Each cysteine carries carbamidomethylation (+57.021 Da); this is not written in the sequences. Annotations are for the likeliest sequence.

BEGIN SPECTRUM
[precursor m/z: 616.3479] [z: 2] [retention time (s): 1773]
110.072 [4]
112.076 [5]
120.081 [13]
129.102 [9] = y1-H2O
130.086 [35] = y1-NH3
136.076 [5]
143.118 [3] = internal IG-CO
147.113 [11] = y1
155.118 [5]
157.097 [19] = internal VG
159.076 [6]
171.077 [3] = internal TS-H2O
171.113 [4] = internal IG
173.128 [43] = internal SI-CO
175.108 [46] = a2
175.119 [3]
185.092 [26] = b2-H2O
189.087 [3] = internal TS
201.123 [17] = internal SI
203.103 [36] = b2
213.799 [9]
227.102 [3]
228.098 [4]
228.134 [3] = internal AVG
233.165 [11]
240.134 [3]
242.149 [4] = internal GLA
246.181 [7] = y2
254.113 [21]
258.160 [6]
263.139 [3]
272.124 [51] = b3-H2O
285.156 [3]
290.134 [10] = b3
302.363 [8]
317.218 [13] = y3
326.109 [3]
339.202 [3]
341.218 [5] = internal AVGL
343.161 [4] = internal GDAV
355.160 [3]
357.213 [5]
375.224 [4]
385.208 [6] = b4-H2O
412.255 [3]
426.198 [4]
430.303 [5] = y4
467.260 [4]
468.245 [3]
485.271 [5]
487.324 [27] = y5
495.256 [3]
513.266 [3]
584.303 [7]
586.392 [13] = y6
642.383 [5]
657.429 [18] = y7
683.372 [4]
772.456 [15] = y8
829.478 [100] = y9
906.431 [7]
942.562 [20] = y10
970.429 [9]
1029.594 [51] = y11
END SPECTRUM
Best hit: TTSIGDAVGLAVK 99%
Mods: none
Calculated mass: 1230.6820 Da
Precursor mass error: -0.6 ppm
Explained intensity: 77%
Precursor neutral mass: 1230.681 Da
Residues the ladder does not order: none

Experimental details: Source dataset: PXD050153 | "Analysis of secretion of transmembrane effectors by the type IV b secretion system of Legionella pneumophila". Sample: Legionella pneumophila. The enzyme used for digestion was trypsin. The peptide ions were fragmented by HCD; the mass spectrometer was Q Exactive.